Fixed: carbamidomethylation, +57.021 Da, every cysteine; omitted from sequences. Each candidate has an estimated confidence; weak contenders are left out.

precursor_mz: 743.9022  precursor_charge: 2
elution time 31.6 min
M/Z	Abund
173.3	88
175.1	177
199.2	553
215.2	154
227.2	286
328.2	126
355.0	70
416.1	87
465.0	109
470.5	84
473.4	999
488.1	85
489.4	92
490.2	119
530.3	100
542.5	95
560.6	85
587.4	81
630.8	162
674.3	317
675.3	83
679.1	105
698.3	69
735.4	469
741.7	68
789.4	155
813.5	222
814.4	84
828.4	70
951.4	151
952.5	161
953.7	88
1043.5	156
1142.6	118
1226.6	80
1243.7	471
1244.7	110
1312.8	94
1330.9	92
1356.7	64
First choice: IITVDRDQLNSGR
P(correct): 0.99
Chemical formula: C61H107N21O22
Theoretical neutral mass: 1485.7900 Da
Mass error: -0.1 ppm
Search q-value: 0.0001
Protein match: Long-chain-fatty-acid--AMP ligase FadD32 (fadD32, A0R618)
Residues: 363-375
Interpreted peaks:
175.1 → y1
199.2 → a2
227.2 → b2
328.2 → b3
416.1 → y4-NH3
473.4 → y8++
542.5 → b5
630.8 → y11++
674.3 → y6
675.3 → y6 13C
698.3 → b6
735.4 → precursor-H2O++
789.4 → y7
813.5 → b7
814.4 → b7 13C
1043.5 → y9-NH3
1142.6 → y10-NH3
1243.7 → y11-NH3
1244.7 → y11-NH3 13C
1312.8 → b12
1356.7 → y12-NH3

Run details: Species: Mycolicibacterium smegmatis. The sample: material: whole cells; medium: Middlebrook 7H9; time: mid-exponential phase (OD600 0.8); genotype: wild type. The protease used was trypsin. Measured on Orbitrap Fusion. Fragments were measured at unit resolution, so match them within 0.5 m/z.